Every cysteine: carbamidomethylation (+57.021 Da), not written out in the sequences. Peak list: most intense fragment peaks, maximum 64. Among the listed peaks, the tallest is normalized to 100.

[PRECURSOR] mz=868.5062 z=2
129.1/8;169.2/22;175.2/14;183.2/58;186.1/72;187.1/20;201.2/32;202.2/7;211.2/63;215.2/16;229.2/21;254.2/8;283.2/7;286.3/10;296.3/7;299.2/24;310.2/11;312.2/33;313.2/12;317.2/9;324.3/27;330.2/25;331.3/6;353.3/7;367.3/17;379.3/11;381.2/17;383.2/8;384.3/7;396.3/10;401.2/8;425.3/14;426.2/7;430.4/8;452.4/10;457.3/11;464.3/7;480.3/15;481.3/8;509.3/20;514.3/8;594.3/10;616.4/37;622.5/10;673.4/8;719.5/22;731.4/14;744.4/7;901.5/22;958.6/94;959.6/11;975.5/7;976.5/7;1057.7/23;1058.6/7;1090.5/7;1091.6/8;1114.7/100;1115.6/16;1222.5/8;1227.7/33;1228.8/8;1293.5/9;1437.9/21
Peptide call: GQLPIIGVGGIDSVIAAR
Assignment confidence: 0.99
Other possibilities: -
Theoretical neutral mass: 1734.9992 Da | Precursor error: -0.8 ppm | Cleavages seen: 13 of 17 | Neutral mass: 1734.998 Da | Order taken from the database: G1-Q2, G10-I11, S13-V14
Fragment matches:
175.2  y1
317.2  y3
430.4  y4
616.4  y6
731.4  y7
901.5  y9
958.6  y10
1057.7  y11
1114.7  y12
1227.7  y13
1437.9  y15
719.5  y15++
186.1  b2
299.2  b3
396.3  b4
509.3  b5
622.5  b6
229.2  y2-NH3
169.2  b2-NH3
379.3  b4-NH3
959.6  y10 isotope
1058.6  y11 isotope
1115.6  y12 isotope
1228.8  y13 isotope

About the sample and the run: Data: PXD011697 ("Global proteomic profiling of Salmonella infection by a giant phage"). Conditions of this sample: organism: Salmonella enterica serovar Typhimurium; material: cells; medium: M9CA medium with glucose. The sample was digested using trypsin. Instrument | Orbitrap Fusion Lumos. The fragment scans are low resolution (about ±0.5 m/z).